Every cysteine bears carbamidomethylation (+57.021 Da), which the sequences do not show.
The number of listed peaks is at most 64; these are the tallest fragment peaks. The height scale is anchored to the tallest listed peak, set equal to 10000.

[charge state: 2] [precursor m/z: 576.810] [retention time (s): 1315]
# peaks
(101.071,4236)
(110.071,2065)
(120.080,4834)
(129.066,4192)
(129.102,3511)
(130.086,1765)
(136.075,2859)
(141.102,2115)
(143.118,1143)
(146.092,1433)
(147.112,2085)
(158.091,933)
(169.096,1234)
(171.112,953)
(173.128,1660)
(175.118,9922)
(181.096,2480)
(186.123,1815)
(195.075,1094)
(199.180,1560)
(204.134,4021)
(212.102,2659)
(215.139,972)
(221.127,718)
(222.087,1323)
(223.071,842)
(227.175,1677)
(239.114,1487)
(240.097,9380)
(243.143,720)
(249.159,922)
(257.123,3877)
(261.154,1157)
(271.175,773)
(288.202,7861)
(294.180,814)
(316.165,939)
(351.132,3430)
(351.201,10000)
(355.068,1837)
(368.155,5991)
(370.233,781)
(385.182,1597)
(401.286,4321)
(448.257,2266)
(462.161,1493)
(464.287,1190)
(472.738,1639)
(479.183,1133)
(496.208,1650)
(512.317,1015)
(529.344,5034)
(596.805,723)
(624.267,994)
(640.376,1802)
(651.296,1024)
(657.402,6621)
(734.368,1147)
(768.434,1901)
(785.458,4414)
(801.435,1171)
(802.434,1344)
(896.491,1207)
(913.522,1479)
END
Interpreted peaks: 175.12 [y(1)+], 240.10 [b(2)+], 288.20 [y(2)+], 657.40 [y(5)+], 368.16 [b(3)+], 529.34 [y(4)+], 785.46 [y(6)+], 401.29 [y(3)+], 101.07 [Q immonium], 257.12 [QQ internal], 351.13 [b(3)-NH3+], 212.10 [a(2)+], 768.43 [y(6)-NH3+], 640.38 [y(5)-NH3+], 227.18 [IL internal], 496.21 [b(4)+], 385.18 [QQQ internal], 199.18 [IL-CO internal], 913.52 [y(7)+], 222.09 [b(2)-H2O+], 896.49 [y(7)-NH3+], 479.18 [b(4)-NH3+], 512.32 [y(4)-NH3+], 624.27 [b(5)+], 158.09 [y(1)-NH3+], 223.07 [b(2)-NH3+], 271.18 [y(2)-NH3+]
Peptide: [Gln->pyro-Glu]-QQQQQQILR, 99%
Chemical formula: C48H81N17O16 | Protein match: Mediator of RNA polymerase II transcription subunit 12 (MED12, Q93074) | Protein's organism: Homo sapiens | Residues the ladder does not order: Q1-Q2

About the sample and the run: Species sampled: Homo sapiens. Method used for fragmentation: HCD.